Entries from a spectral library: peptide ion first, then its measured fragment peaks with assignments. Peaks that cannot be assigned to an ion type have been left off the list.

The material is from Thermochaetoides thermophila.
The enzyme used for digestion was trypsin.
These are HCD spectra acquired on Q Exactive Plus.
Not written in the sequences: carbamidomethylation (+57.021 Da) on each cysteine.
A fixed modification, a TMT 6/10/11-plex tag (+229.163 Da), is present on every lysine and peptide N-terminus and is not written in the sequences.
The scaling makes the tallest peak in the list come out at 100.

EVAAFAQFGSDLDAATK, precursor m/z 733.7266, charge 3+
MZ:101.07; h:9; ion:imm(Q)
MZ:120.08; h:58; ion:imm(F)
MZ:200.10; h:14; ion:int AQ
MZ:205.10; h:6; ion:int FG
MZ:229.12; h:9; ion:int DL
MZ:230.17; h:26; ion:whole tag
MZ:347.17; h:6; ion:int FAQ
MZ:376.27; h:59; ion:y1
MZ:407.16; h:13; ion:int FGSD
MZ:458.28; h:8; ion:b2
MZ:477.32; h:61; ion:y2
MZ:529.32; h:23; ion:b3
MZ:530.35; h:8; ion:y3-H2O
MZ:548.36; h:56; ion:y3
MZ:600.35; h:68; ion:b4
MZ:619.40; h:46; ion:y4
MZ:716.41; h:7; ion:y5-H2O
MZ:747.42; h:100; ion:b5
MZ:818.46; h:69; ion:b6
MZ:847.51; h:18; ion:y6
MZ:918.52; h:12; ion:a7
MZ:946.52; h:88; ion:b7
MZ:962.53; h:14; ion:y7
MZ:1049.57; h:12; ion:y8
MZ:1088.58; h:5; ion:y9-H2O
MZ:1093.59; h:16; ion:b8
MZ:1106.59; h:20; ion:y9
MZ:1150.60; h:6; ion:b9
MZ:1253.65; h:8; ion:y10
MZ:1352.66; h:6; ion:b11
Confidence: confident

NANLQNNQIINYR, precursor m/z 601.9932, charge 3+
MZ:136.08; h:4; ion:imm(Y)
MZ:175.12; h:12; ion:y1
MZ:230.17; h:12; ion:whole tag
MZ:243.11; h:5; ion:int QN
MZ:321.15; h:4; ion:y2-NH3
MZ:338.18; h:9; ion:y2
MZ:344.21; h:12; ion:b1
MZ:357.15; h:5; ion:int QNN
MZ:387.25; h:4; ion:a2
MZ:415.25; h:23; ion:b2
MZ:435.20; h:7; ion:y3-NH3
MZ:452.22; h:24; ion:y3
MZ:501.30; h:6; ion:a3
MZ:529.29; h:100; ion:b3
MZ:548.28; h:4; ion:y4-NH3
MZ:565.31; h:66; ion:y4
MZ:614.38; h:14; ion:a4
MZ:642.38; h:47; ion:b4
MZ:678.39; h:50; ion:y5
MZ:742.44; h:5; ion:a5
MZ:770.44; h:36; ion:b5
MZ:789.42; h:9; ion:y6-NH3
MZ:806.45; h:19; ion:y6
MZ:867.45; h:4; ion:b6-NH3
MZ:884.48; h:10; ion:b6
MZ:903.47; h:5; ion:y7-NH3
MZ:920.49; h:15; ion:y7
MZ:998.52; h:5; ion:b7
MZ:1017.51; h:12; ion:y8-NH3
MZ:1034.54; h:25; ion:y8
Confidence: confident

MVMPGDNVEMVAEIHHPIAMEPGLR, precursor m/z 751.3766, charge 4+
MZ:104.05; h:3; ion:imm(M)
MZ:110.07; h:11; ion:imm(H)
MZ:175.12; h:5; ion:y1
MZ:247.13; h:3; ion:int HH-CO
MZ:261.09; h:3; ion:int EM
MZ:270.11; h:14; ion:int PGD
MZ:275.12; h:8; ion:int HH
MZ:300.15; h:3; ion:int VAE
MZ:361.21; h:7; ion:b1
MZ:384.15; h:17; ion:int PGDN
MZ:388.21; h:3; ion:int IHH
MZ:425.25; h:5; ion:y4-NH3
MZ:431.20; h:3; ion:int EMVA
MZ:442.28; h:21; ion:y4
MZ:451.23; h:4; ion:int AEIH
MZ:460.28; h:25; ion:b2
MZ:551.79; h:3; ion:y10-H2O²⁺
MZ:560.80; h:5; ion:y10²⁺
MZ:563.32; h:4; ion:a3
MZ:571.32; h:2; ion:y5
MZ:591.32; h:82; ion:b3
MZ:629.33; h:4; ion:y11²⁺
MZ:685.87; h:4; ion:y12²⁺
MZ:702.36; h:4; ion:y6
MZ:745.39; h:8; ion:b5
MZ:773.40; h:9; ion:y7
MZ:785.91; h:13; ion:y14²⁺
MZ:835.44; h:9; ion:y15²⁺
MZ:860.42; h:30; ion:b6
MZ:886.48; h:5; ion:y8
MZ:900.96; h:12; ion:y16²⁺
MZ:946.47; h:3; ion:a7
MZ:956.48; h:7; ion:y17-H2O²⁺
MZ:965.48; h:19; ion:y17²⁺
MZ:974.46; h:43; ion:b7
MZ:983.53; h:100; ion:y9
MZ:1073.53; h:5; ion:b8
MZ:1120.59; h:31; ion:y10
MZ:1202.57; h:5; ion:b9
MZ:1257.65; h:11; ion:y11
MZ:1370.73; h:2; ion:y12
Confidence: confident

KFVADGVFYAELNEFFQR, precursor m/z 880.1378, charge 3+
MZ:120.08; h:29; ion:imm(F)
MZ:136.08; h:23; ion:imm(Y)
MZ:175.12; h:14; ion:y1
MZ:230.17; h:31; ion:whole tag
MZ:283.14; h:7; ion:int FY-CO
MZ:311.14; h:7; ion:int FY
MZ:367.75; h:14; ion:b2²⁺
MZ:417.28; h:22; ion:b3²⁺
MZ:450.25; h:10; ion:y3
MZ:452.80; h:10; ion:b4²⁺
MZ:510.32; h:92; ion:b5²⁺
MZ:538.83; h:82; ion:b6²⁺
MZ:588.36; h:100; ion:b7²⁺
MZ:597.31; h:17; ion:y4
MZ:661.90; h:75; ion:b8²⁺
MZ:726.36; h:8; ion:y5
MZ:743.42; h:34; ion:b9²⁺
MZ:778.95; h:22; ion:b10²⁺
MZ:833.57; h:7; ion:b3
MZ:840.40; h:34; ion:y6
MZ:843.47; h:30; ion:b11²⁺
MZ:874.47; h:12; ion:p-NH3³⁺
MZ:953.48; h:29; ion:y7
MZ:957.03; h:7; ion:b13²⁺
MZ:1019.62; h:17; ion:b5
MZ:1076.64; h:18; ion:b6
MZ:1082.52; h:37; ion:y8
MZ:1147.72; h:9; ion:a7
MZ:1153.56; h:52; ion:y9
MZ:1175.72; h:22; ion:b7
MZ:1316.62; h:33; ion:y10
MZ:1463.68; h:26; ion:y11
MZ:1619.77; h:16; ion:y13
Confidence: confident

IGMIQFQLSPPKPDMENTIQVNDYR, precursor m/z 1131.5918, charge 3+
MZ:101.07; h:5; ion:imm(Q)
MZ:120.08; h:9; ion:imm(F)
MZ:175.12; h:13; ion:y1
MZ:230.17; h:44; ion:whole tag
MZ:276.13; h:7; ion:int QF
MZ:315.26; h:7; ion:a1
MZ:338.18; h:73; ion:y2
MZ:343.25; h:13; ion:b1
MZ:400.27; h:8; ion:b2
MZ:503.32; h:6; ion:a3
MZ:531.31; h:24; ion:b3
MZ:552.37; h:9; ion:int PPK
MZ:567.25; h:7; ion:y4
MZ:616.40; h:6; ion:a4
MZ:644.40; h:22; ion:b4
MZ:744.46; h:5; ion:a5
MZ:764.45; h:6; ion:int PPKPD
MZ:772.46; h:43; ion:b5
MZ:794.37; h:6; ion:y6
MZ:891.53; h:6; ion:b12-NH3²⁺
MZ:900.03; h:32; ion:b12²⁺
MZ:907.46; h:5; ion:y7
MZ:919.53; h:19; ion:b6
MZ:976.49; h:5; ion:y14²⁺
MZ:1006.07; h:23; ion:b14²⁺
MZ:1019.59; h:4; ion:a7
MZ:1025.01; h:15; ion:y15²⁺
MZ:1047.59; h:28; ion:b7
MZ:1064.53; h:5; ion:y16-H2O²⁺
MZ:1065.03; h:11; ion:y16-NH3²⁺
MZ:1073.54; h:100; ion:y16²⁺
MZ:1117.06; h:19; ion:y17²⁺
MZ:1122.55; h:10; ion:y9
MZ:1125.59; h:7; ion:p-H2O³⁺
MZ:1125.92; h:29; ion:p-NH3³⁺
MZ:1160.67; h:26; ion:b8
MZ:1173.59; h:5; ion:y18²⁺
MZ:1229.69; h:10; ion:b9-H2O
MZ:1247.70; h:42; ion:b9
MZ:1300.19; h:4; ion:b19²⁺
MZ:1311.16; h:5; ion:y20²⁺
MZ:1382.63; h:21; ion:y11
MZ:1525.77; h:5; ion:y24²⁺
MZ:1528.30; h:4; ion:b23²⁺
MZ:1594.71; h:23; ion:y13
Confidence: confident